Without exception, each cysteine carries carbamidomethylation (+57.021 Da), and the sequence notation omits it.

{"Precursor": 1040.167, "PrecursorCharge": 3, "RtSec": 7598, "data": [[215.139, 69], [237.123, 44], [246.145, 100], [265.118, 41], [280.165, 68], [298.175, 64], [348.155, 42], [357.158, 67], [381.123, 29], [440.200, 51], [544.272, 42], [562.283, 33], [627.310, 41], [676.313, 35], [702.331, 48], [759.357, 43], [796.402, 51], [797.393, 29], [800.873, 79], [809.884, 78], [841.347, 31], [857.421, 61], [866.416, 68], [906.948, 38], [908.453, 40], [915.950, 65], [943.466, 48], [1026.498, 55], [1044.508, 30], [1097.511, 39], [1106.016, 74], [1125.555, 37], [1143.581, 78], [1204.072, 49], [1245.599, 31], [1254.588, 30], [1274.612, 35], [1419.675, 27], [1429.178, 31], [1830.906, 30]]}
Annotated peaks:
internal-TL: 215.139
internal-TY-CO: 237.123
y2: 246.145
internal-TY: 265.118
internal-PVT-H2O: 280.165
internal-PVT: 298.175
internal-CPV: 357.158
internal-GYC: 381.123
internal-PVTYT: 562.283
b12^2: 702.331
b13^2: 759.357
b7: 796.402
b14-H2O^2: 800.873
b14^2: 809.884
b15-H2O^2: 857.421
b15^2: 866.416
b16-H2O^2: 906.948
b16^2: 915.950
b8: 943.466
b9-H2O: 1026.498
b9: 1044.508
b19-NH3^2: 1097.511
b19^2: 1106.016
b10-H2O: 1125.555
b10: 1143.581
b21^2: 1204.072
b22-H2O^2: 1245.599
b22^2: 1254.588
b11: 1274.612
b16: 1830.906
Peptide candidates:
1. TKHENSVFTVMENTLVGYCPVTYTTLN [confident, 99%]
Modified residues: only the fixed ones
Calculated mass: 3117.4787 Da
Cleavages seen: 14 of 26
Protein: Vitellogenin (NEMVEDRAFT_v1g205229, A7S177)
Residues: 217-243
Taxon: Nematostella vectensis
Precursor neutral mass: 3117.479 Da
Order taken from the database: T1-V7, G17-C19, P20-V21, Y23-T25, L26-N27

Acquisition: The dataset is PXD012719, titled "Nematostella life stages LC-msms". Taxonomy: Nematostella vectensis. The protease used was trypsin. Run on Q Exactive, fragmented with HCD.